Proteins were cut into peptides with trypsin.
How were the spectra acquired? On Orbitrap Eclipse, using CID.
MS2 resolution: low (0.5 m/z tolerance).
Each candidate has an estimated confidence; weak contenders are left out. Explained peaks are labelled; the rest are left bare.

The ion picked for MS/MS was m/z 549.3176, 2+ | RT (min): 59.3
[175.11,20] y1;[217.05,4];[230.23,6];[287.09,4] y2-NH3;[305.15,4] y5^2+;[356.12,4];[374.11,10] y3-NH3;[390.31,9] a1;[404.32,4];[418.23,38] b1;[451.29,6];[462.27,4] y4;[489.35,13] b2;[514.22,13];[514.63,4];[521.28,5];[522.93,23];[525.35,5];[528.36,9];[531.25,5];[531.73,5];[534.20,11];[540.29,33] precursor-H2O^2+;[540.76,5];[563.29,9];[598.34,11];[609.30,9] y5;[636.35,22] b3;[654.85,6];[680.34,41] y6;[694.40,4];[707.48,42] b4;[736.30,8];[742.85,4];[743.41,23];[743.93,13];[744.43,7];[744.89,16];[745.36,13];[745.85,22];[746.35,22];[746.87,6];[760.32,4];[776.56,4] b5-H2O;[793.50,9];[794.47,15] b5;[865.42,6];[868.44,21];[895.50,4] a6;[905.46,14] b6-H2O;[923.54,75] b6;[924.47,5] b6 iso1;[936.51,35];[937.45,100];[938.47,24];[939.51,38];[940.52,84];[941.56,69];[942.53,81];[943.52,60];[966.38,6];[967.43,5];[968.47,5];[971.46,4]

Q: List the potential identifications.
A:
1. (+304.21)-IAFASER	99%

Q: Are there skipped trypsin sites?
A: No.

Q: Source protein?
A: TolB protein (KY5_0227c, A0A291Q171), residues 151 to 157.

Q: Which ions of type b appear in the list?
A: b1, b2, b3, b4, b5 and b6.

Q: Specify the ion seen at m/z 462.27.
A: m/z 462.27 is labelled y4, which refers to the last 4 residues (ASER), charge 1+.